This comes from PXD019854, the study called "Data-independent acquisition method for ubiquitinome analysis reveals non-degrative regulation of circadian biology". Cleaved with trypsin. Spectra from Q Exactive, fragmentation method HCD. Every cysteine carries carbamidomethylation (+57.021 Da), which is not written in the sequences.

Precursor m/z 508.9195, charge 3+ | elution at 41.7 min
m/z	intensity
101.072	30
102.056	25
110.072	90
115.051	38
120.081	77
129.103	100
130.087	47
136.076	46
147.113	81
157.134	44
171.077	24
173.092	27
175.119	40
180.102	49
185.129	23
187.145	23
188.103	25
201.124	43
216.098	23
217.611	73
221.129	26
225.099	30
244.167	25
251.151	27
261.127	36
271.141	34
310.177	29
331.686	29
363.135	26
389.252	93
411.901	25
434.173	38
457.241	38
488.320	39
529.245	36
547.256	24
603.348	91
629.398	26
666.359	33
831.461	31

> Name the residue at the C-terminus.
Lysine, i.e. K.

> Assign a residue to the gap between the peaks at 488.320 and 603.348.
The gap equals 115.028 and corresponds to aspartate (D), which has a residue mass of 115.027.

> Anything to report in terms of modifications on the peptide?
Yes, record oxidation on M3, oxidation on M6 and a diglycine remnant of ubiquitin on K11.

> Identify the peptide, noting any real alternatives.
NTM[Oxidation]ALM[Oxidation]DLDVK[GG]K (almost certain)

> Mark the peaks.
y1	147.113
y2	389.252
y3	488.320
y4	603.348
y6	831.461
b2	216.098
b3	363.135
b4	434.173
b5	547.256
y1-H2O	129.103
y1-NH3	130.087
b5-H2O	529.245
a2	188.103
int. DVK[GG]	457.241

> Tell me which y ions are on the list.
y1, y2, y3, y4 and y6.

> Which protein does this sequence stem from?
Protein mono-ADP-ribosyltransferase PARP3 (PARP3, Q9Y6F1), residues 204 to 215.

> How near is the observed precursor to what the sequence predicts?
By calculation the m/z is 508.9181, which means an error of +2.8 ppm.